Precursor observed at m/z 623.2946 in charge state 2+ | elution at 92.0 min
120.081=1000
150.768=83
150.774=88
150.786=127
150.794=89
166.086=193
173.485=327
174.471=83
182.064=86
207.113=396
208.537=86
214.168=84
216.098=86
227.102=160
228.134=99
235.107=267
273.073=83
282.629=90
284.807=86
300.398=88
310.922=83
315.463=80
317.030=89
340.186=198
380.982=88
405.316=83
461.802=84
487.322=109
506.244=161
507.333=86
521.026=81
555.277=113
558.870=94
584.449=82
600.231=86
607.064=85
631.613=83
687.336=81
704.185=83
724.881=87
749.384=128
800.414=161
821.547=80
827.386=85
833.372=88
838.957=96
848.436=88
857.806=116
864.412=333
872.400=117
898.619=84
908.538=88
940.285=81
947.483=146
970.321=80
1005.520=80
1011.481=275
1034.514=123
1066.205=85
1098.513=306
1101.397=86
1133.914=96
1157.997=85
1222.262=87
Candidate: FSFDDM[Oxidation]LNLK
Posterior probability: 0.99
PTMs: oxidation on M6; Chemical formula: C56H84N12O18S; Error: -0.1 ppm; Matched intensity: 40%; Bond coverage: 5 of 9; Protein match: arginine--tRNA ligase (CHLRE_03g143887v5, A0A2K3DV46); Residues: 464-473; Organism: Chlamydomonas reinhardtii; Observed mass: 1244.575 Da; Order not fixed by the main ion series: D5-M6, L7-K10
Marked peaks: 120.081 (imm. F), 207.113 (a2), 235.107 (b2), 487.322 (y4), 506.244 (y8^2), 749.384 (y6), 800.414 (y7-CH4SO), 864.412 (y7), 947.483 (y8-CH4SO), 1011.481 (y8), 1034.514 (y9-CH4SO), 1098.513 (y9)

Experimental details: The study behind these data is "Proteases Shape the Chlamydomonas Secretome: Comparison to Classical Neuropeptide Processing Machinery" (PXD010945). Material from Chlamydomonas reinhardtii was analysed. Sample conditions: material: soluble secretome of mating gametes; extract: SDS-PAGE gel slice, tryptic digest. The peptides result from digestion with trypsin. Acquisition was done on Orbitrap Fusion.